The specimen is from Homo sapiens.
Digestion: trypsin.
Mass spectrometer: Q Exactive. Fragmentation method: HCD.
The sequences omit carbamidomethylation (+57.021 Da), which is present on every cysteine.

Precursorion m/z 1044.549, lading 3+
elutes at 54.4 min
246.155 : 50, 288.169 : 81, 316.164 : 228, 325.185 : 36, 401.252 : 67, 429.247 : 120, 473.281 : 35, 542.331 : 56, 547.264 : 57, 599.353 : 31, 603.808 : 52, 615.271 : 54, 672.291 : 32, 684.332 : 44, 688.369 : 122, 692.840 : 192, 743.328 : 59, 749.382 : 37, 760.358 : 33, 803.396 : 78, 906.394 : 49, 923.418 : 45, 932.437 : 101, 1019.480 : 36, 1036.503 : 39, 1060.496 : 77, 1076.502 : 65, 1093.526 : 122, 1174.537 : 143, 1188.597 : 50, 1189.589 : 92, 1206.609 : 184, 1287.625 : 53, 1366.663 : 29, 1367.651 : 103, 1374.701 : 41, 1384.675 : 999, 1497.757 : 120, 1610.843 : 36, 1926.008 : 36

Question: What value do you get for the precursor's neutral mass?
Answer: Multiplying (m/z − 1.00728) by 3 gives a neutral mass of 3130.625 Da.

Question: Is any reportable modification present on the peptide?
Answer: No modifications to list.

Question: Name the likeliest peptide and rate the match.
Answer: QELNFGAYLGLPAFLLPLNQEDNTNLAR
Assignment confidence: very strong
Other candidates: n/a

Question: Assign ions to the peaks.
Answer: {"246.16": "y2", "316.16": "int. PAF", "325.19": "int. PLN", "429.25": "int. LPAF", "473.28": "y4", "542.33": "int. PAFLL", "615.27": "b5-17", "672.29": "b6-17", "684.33": "y12-17^2", "688.37": "y6", "692.84": "y12^2", "743.33": "b7-17", "749.38": "y13^2", "760.36": "b7", "803.40": "y7", "906.39": "b8-17", "923.42": "b8", "932.44": "y8", "1019.48": "b9-17", "1036.50": "b9", "1060.50": "y9", "1076.50": "b10-17", "1093.53": "b10", "1174.54": "y10", "1188.60": "b11-18", "1189.59": "b11-17", "1206.61": "b11", "1287.63": "y11", "1366.66": "y12-18", "1367.65": "y12-17", "1374.70": "b13", "1384.68": "y12", "1497.76": "y13", "1610.84": "y14", "1926.01": "y17"}

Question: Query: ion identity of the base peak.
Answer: The ion y12 accounts for m/z 1384.675: the last 12 residues (PLNQEDNTNLAR), charge 1+.

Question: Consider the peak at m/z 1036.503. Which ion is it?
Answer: The ion b9 accounts for m/z 1036.503: the first 9 residues (QELNFGAYL), charge 1+.

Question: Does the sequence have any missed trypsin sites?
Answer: It has none.